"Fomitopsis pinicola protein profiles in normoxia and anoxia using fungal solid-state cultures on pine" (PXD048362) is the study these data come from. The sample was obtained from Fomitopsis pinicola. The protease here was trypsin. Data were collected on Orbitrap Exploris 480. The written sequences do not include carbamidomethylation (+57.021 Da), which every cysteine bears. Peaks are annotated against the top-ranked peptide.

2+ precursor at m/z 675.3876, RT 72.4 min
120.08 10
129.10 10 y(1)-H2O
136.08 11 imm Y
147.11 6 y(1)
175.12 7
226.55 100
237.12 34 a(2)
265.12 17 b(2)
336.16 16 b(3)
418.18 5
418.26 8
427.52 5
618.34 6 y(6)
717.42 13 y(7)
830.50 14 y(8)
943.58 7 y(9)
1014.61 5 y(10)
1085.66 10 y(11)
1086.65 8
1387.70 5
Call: TYAAILVAE[+14.0157]GSLK, probability 0.65